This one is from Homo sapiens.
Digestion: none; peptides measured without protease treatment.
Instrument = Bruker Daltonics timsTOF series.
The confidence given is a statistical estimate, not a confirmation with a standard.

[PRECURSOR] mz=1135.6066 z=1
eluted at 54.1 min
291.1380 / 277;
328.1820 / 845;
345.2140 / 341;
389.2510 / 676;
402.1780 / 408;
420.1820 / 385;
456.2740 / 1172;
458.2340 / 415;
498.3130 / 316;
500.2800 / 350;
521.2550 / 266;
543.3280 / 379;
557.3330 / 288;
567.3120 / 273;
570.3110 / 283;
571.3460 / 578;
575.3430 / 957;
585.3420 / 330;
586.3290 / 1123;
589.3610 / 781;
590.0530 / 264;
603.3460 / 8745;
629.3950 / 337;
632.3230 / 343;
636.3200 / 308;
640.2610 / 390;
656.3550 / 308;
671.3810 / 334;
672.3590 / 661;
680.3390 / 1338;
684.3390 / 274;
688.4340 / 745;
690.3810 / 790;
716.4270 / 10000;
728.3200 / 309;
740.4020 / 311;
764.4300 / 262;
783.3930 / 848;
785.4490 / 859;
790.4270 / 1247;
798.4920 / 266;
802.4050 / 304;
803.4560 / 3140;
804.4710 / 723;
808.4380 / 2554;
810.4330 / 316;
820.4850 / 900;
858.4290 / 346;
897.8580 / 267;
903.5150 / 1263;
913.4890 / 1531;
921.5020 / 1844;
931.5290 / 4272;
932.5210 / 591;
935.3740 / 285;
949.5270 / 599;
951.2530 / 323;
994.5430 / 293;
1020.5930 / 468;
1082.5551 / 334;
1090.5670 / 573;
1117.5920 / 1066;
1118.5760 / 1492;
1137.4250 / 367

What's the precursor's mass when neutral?
1134.599 Da. Working: subtract the proton mass 1.00728 from the m/z, then multiply by 1.

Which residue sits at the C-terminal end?
The residue is tryptophan (W).

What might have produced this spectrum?
DVLKFISQW [0.99]

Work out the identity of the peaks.
420.18 y3, 680.34 y5, 808.44 y6, 921.50 y7, 1020.59 y8, 328.18 b3, 456.27 b4, 603.35 b5, 716.43 b6, 803.46 b7, 931.53 b8, 402.18 y3-H2O, 790.43 y6-H2O, 903.52 y7-H2O, 585.34 b5-H2O, 586.33 b5-NH3, 785.45 b7-H2O, 913.49 b8-H2O, 575.34 a5, 688.43 a6, 1117.59 parent-H2O, 1118.58 parent-NH3, 389.25 int LKF, 804.47 b7+i, 932.52 b8+i

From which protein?
Intraflagellar transport protein 172 homolog (IFT172, Q9UG01), residues 1729 to 1737.

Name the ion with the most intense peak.
The annotation at m/z 716.4270 is b6, which stands for the first 6 residues (DVLKFI), charge 1+.